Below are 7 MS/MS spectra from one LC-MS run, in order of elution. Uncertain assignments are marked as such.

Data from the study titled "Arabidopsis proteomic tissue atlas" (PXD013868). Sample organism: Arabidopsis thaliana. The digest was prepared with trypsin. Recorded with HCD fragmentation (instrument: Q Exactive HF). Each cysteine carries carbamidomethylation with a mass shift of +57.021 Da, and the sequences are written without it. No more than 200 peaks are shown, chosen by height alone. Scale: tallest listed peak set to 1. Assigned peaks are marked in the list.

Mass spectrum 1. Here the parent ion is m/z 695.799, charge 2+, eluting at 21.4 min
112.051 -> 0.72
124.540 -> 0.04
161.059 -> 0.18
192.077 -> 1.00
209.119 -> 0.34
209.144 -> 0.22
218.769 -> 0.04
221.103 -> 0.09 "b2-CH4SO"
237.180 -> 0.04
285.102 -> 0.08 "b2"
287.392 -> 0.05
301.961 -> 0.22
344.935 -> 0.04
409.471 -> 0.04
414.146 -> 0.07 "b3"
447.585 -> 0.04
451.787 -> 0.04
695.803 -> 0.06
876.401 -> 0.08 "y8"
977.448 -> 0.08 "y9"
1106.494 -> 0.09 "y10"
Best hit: M(+15.99)HETGVSEEEAR (moderate)
Precursor neutral mass: 1389.583 Da

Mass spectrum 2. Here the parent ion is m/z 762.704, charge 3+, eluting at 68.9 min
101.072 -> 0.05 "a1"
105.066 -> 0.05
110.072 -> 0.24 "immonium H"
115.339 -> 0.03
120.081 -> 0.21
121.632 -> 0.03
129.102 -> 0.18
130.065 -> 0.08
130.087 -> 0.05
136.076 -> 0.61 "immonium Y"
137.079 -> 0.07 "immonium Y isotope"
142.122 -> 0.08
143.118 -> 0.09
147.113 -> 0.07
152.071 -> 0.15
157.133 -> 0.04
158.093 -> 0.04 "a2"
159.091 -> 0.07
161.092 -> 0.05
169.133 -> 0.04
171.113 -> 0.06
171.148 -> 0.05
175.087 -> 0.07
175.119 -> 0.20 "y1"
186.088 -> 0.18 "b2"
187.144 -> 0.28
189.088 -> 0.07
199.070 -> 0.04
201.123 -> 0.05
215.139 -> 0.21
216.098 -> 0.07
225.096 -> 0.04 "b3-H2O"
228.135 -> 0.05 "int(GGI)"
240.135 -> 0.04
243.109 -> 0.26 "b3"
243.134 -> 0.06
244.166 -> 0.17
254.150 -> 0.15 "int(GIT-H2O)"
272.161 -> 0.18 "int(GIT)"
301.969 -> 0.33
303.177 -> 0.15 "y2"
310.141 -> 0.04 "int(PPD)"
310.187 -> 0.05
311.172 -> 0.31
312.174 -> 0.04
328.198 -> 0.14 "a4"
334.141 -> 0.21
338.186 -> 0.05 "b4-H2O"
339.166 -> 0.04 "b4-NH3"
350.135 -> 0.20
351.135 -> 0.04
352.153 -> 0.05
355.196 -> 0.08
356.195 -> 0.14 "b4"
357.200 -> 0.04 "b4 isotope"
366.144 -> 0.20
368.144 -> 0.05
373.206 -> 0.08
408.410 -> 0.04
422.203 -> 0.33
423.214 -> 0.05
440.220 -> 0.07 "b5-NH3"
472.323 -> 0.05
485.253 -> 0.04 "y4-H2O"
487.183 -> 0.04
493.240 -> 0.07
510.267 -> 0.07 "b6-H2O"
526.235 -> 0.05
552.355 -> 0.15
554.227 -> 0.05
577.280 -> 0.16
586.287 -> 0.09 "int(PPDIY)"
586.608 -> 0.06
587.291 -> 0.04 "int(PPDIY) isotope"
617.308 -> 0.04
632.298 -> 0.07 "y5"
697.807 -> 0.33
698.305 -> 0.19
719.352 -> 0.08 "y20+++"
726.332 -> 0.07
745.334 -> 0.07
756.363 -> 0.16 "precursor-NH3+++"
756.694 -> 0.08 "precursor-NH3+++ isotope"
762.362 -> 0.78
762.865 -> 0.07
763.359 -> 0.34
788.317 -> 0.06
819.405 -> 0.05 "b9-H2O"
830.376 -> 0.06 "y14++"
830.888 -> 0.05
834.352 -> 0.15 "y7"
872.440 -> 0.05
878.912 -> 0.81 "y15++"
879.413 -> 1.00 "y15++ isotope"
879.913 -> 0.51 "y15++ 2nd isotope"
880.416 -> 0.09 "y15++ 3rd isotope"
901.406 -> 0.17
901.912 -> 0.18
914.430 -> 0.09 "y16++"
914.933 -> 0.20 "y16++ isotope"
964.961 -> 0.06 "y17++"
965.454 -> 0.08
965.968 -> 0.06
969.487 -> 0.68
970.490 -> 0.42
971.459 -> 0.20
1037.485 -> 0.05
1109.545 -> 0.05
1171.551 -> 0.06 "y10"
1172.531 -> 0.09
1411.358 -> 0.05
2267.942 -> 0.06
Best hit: QGGITAPPDIYSLHSDEAEQR via the M+2 peak (very strong)
Precursor neutral mass: 2285.090 Da (M+2 peak); Order not shown by the fragments: P8-Y11, S12-H14, S15-D16, E17-E19

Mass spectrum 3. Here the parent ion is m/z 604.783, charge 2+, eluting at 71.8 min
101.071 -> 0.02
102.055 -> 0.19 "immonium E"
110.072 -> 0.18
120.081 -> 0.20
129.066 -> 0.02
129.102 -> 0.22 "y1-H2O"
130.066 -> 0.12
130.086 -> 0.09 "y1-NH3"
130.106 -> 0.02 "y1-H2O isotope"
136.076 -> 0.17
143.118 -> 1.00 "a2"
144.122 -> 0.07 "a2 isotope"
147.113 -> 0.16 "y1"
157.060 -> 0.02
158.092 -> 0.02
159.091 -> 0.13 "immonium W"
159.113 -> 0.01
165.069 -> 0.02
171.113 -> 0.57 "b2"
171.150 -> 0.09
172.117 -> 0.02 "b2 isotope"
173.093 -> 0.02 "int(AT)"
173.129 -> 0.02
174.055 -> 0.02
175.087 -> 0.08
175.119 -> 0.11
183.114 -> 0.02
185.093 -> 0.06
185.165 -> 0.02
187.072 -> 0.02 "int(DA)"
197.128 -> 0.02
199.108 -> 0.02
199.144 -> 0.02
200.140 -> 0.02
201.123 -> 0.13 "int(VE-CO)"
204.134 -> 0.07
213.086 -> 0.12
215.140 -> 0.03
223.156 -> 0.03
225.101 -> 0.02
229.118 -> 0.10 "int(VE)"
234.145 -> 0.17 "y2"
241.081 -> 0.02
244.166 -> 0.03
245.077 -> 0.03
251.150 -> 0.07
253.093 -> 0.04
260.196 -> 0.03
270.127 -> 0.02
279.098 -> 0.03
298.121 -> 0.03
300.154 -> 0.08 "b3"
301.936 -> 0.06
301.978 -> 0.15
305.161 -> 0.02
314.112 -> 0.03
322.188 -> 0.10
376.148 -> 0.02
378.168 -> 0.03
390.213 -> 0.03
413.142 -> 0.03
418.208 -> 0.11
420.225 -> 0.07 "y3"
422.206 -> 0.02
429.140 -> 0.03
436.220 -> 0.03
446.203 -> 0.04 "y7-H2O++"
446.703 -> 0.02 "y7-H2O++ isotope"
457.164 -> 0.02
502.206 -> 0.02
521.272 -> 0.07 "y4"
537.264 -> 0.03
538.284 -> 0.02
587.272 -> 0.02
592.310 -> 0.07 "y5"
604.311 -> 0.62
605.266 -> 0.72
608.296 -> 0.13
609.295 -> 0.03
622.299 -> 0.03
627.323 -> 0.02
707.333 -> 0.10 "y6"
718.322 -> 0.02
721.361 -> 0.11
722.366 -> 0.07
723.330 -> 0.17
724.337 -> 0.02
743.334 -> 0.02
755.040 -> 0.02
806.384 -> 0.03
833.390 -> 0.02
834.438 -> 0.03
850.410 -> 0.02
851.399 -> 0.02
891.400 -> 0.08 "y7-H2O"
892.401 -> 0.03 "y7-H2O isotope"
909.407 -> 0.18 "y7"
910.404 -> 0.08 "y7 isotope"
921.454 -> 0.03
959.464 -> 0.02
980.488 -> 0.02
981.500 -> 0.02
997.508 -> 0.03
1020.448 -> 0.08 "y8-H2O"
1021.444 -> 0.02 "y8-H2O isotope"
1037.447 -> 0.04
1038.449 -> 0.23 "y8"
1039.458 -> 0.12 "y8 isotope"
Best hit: AVEW(+15.99)DATWSK (weak); AVEWDATW(+15.99)SK (very weak)
Too few site-determining ions to place the modification firmly.
Precursor neutral mass: 1207.551 Da

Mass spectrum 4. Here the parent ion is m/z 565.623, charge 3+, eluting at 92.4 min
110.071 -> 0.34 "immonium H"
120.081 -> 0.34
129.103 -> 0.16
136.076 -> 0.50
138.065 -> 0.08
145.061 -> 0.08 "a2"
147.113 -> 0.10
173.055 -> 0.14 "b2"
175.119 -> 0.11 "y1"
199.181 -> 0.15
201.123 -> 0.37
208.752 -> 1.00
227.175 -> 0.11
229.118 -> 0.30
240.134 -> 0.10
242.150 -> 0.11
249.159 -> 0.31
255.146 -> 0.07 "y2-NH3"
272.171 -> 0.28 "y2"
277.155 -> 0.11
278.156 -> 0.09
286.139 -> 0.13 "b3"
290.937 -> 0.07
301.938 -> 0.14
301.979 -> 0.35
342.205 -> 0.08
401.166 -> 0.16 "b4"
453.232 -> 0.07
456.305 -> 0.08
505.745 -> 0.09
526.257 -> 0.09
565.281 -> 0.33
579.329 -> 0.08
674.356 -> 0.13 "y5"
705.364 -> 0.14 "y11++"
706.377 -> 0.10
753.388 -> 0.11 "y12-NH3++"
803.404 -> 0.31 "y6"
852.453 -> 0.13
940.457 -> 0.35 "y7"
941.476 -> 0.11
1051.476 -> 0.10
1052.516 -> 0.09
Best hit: DGLDIIQHEW(+31.99)ALPR (strong)
Precursor neutral mass: 1693.847 Da; Order not shown by the fragments: D1-G2, I5-Q7, W10-L12

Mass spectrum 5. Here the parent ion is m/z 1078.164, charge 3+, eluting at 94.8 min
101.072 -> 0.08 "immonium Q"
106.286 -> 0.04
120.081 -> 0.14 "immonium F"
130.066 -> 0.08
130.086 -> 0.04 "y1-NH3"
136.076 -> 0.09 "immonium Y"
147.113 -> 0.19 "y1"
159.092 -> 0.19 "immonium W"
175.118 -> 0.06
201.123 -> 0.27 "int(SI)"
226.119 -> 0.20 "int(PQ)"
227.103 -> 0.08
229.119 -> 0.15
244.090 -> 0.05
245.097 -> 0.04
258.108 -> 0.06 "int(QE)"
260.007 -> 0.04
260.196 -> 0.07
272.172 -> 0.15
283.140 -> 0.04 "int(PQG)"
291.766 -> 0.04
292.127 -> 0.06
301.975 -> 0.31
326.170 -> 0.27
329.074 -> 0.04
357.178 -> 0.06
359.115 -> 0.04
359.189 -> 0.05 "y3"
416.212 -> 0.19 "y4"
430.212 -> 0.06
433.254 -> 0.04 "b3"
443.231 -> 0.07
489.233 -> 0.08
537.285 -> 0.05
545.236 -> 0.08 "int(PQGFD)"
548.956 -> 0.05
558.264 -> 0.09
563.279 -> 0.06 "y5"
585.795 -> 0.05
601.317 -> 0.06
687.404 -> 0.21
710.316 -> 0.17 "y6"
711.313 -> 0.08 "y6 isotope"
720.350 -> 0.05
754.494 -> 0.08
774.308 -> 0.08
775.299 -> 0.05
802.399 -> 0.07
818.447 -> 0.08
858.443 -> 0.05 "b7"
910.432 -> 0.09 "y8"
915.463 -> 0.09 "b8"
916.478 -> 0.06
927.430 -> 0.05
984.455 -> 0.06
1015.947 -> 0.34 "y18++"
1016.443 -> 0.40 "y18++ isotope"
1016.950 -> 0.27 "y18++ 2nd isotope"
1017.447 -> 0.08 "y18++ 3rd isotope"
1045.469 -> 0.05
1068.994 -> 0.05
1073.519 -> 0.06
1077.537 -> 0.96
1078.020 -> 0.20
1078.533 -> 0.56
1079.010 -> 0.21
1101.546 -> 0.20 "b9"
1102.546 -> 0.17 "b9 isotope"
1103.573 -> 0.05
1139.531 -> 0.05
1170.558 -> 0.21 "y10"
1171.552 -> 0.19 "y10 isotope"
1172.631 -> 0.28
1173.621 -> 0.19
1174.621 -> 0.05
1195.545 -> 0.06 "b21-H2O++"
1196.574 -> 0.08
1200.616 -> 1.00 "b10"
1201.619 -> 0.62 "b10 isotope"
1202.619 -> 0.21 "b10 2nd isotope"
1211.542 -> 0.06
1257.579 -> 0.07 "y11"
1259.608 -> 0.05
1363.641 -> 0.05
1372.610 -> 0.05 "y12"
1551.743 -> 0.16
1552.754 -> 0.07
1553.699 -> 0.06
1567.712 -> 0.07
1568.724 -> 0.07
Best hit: YLRPQEAGWVPQGFDNDSPYSIM(+15.99)FGPDK via the M+2 peak (moderate); YLRPQEAGWVPQGFDN(+0.98)DSPYSIM(+15.99)FGPDK via the M+1 peak (very weak); YLRPQEAGWVPQ(+0.98)GFDNDSPYSIM(+15.99)FGPDK via the M+1 peak (very weak)
Either deamidation, or the instrument picked a heavier isotope.
Precursor neutral mass: 3231.470 Da (M+2 peak)

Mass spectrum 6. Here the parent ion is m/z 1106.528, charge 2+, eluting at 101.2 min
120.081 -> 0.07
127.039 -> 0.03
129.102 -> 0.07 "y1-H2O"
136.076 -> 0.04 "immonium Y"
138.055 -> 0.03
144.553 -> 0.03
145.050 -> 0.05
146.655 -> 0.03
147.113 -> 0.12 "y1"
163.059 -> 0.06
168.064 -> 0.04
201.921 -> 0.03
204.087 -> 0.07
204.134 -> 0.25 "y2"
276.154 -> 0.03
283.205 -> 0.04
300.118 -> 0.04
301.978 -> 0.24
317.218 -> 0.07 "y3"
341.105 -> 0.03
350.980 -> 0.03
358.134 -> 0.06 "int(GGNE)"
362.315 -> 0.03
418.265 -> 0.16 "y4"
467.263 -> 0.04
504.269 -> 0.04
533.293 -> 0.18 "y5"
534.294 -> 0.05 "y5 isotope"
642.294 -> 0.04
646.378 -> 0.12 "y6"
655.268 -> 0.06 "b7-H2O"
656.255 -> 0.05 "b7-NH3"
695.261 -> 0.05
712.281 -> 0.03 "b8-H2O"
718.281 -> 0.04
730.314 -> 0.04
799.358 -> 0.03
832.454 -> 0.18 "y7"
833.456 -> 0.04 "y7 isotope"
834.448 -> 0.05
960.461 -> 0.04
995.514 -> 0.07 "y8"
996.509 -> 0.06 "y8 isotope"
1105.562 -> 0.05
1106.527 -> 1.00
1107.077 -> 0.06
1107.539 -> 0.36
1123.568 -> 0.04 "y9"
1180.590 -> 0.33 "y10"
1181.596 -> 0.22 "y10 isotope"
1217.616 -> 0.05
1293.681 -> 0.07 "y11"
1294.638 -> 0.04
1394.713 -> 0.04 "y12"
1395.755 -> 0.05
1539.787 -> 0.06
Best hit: ESVGGNEGSTIGQYWIDTIGK via the M+1 peak (strong); ESVGGN(+0.98)EGSTIGQYWIDTIGK (very weak)
Either deamidation, or the instrument picked a heavier isotope.
Precursor neutral mass: 2211.041 Da (M+1 peak); Order not shown by the fragments: E1-S9

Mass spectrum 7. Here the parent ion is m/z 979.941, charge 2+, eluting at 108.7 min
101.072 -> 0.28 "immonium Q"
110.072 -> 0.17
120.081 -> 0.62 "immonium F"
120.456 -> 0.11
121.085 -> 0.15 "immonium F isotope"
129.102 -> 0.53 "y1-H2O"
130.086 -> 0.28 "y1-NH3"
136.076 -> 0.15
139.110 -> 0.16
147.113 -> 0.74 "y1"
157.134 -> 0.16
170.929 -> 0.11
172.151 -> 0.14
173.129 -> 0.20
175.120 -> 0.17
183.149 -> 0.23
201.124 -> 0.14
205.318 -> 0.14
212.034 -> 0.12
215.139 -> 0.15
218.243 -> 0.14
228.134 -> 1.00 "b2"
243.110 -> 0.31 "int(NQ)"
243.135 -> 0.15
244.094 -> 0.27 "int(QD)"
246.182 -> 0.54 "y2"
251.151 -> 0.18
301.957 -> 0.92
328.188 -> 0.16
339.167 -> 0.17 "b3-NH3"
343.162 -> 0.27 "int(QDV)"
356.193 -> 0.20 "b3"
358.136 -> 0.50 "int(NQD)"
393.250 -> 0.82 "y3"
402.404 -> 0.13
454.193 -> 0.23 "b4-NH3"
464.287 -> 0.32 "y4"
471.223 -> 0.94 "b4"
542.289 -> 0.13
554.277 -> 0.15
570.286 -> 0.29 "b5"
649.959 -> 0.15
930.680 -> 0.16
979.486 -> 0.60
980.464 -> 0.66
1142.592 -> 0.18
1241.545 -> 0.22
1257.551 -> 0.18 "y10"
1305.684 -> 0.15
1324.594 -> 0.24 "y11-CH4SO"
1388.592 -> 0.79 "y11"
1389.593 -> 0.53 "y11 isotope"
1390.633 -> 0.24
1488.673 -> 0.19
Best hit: LNQDVMEEM(+15.99)EQMAFVK via the M+1 peak (moderate); LNQDVMEEMEQM(+15.99)AFVK via the M+1 peak (very weak)
Too few site-determining ions to place the modification firmly.
Precursor neutral mass: 1957.867 Da (M+1 peak)